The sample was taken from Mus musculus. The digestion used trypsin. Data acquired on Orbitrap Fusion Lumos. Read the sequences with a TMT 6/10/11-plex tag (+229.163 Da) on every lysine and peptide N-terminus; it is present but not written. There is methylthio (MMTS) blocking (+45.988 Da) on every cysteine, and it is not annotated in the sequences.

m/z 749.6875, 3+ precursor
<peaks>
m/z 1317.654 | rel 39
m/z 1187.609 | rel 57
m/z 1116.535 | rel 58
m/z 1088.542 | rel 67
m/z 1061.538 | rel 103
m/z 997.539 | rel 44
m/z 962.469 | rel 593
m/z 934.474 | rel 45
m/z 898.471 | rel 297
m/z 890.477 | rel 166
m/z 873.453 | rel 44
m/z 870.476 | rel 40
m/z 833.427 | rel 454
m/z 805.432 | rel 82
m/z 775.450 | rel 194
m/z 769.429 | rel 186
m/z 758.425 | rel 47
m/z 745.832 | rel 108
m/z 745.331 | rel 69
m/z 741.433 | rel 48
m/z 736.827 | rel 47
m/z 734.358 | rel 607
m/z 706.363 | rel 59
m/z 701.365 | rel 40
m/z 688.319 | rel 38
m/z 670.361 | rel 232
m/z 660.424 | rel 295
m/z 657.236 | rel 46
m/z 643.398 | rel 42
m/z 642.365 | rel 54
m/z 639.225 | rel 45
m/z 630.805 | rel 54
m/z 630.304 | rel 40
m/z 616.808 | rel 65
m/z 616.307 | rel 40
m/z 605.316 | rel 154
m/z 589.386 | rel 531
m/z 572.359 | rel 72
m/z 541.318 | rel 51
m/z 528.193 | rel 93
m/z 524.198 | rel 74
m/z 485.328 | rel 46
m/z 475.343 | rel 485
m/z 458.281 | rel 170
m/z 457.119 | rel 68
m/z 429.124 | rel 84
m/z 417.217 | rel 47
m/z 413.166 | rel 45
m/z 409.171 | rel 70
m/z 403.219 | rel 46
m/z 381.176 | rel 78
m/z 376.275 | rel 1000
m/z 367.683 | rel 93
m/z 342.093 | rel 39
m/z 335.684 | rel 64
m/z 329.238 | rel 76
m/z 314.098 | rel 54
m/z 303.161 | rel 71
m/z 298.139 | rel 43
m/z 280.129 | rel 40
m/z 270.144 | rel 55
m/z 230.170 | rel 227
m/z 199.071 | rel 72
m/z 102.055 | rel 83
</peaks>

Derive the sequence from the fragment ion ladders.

Precursor record: m/z 749.6875 | charge 3+ | neutral mass 2246.041 Da.

y series, read from the C-terminus, starting from water plus a proton (19.018):
y1 376.275: +357.257 = K(+229.16)
y2 475.343: +99.068 = V
y3 589.386: +114.043 = N
y4 660.424: +71.038 = A
y5 775.450: +115.026 = D
y6 890.477: +115.027 = D
Spacing between the final y ion and MH+: 1356.57 = a stretch of undetermined residues

The b ladder begins at 1.007 (a proton) and is read from the N-terminus:
b1 329.238: +328.231 = V with the terminal +229.16
b2 458.281: +129.043 = E
b3 605.316: +147.035 = M(+15.99)
b4 734.358: +129.042 = E
b5 833.427: +99.069 = V
b6 962.469: +129.042 = E
b7 1061.538: +99.069 = V

b 1061.538 plus y 890.477 differs from the neutral mass plus two protons by 296.04 = possibly C(+45.99) + M(+15.99)

Combined: VEM[Oxidation]EVEV[296.04]DDANVK. These steps give only the mass of each gap.

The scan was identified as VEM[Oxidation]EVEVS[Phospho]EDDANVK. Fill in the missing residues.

296.04: S[Phospho]E, 296.041 by calculation
The whole peptide comes to 2246.043 Da, against 2246.041 measured.

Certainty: very strong
Peak identities:
- 102.055: Imm-E
- 230.170: cleaved tag
- 329.238: b1
- 376.275: y1
- 458.281: b2
- 475.343: y2
- 541.318: b3-CH4SO
- 572.359: y3-NH3
- 589.386: y3
- 605.316: b3
- 643.398: y4-NH3
- 660.424: y4
- 670.361: b4-CH4SO
- 706.363: a4
- 734.358: b4
- 758.425: y5-NH3
- 769.429: b5-CH4SO
- 775.450: y5
- 805.432: a5
- 833.427: b5
- 873.453: y6-NH3
- 890.477: y6
- 898.471: b6-CH4SO
- 934.474: a6
- 962.469: b6
- 997.539: b7-CH4SO
- 1061.538: b7
- 1088.542: y8-H3PO4
- 1187.609: y9-H3PO4